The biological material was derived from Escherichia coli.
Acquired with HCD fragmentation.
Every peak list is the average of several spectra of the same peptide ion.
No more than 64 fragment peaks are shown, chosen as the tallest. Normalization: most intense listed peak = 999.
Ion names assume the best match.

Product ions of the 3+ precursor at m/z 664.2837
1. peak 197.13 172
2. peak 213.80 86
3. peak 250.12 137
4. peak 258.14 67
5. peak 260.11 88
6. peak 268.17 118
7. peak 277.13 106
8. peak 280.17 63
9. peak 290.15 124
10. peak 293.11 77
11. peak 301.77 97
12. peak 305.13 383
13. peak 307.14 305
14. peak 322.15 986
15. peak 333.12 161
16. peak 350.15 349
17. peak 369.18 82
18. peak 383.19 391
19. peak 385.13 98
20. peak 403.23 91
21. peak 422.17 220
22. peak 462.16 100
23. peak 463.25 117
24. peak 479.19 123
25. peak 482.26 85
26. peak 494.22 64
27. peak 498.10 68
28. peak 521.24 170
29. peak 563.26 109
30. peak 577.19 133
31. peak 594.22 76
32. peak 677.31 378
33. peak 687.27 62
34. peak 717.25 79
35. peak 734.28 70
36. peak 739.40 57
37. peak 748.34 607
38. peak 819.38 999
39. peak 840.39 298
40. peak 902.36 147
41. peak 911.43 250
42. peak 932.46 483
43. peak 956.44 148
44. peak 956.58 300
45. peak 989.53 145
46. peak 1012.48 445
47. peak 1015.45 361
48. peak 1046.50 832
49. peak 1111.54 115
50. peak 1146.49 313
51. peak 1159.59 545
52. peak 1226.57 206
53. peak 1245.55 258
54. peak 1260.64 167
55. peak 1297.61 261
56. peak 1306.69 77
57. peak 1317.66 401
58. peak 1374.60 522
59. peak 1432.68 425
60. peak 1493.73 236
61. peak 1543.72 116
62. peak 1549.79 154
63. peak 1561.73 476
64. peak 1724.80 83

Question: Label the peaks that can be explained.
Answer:
| m/z | ion |
|---|---|
| 290.15 | y2 |
| 403.23 | y3 |
| 563.26 | y4 |
| 748.34 | y6 |
| 819.38 | y7 |
| 932.46 | y8 |
| 1046.50 | y9 |
| 1159.59 | y10 |
| 350.15 | b2 |
| 479.19 | b3 |
| 594.22 | b4 |
| 1543.72 | y14-98 |
| 734.28 | b6-98 |
| 322.15 | a2 |

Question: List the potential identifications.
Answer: WYEDGT(ph)LNLAANC(cam)LDR
Match probability: 0.99

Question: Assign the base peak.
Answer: The annotation at m/z 819.38 is y7, which stands for the last 7 residues (AANCLDR), charge 1+.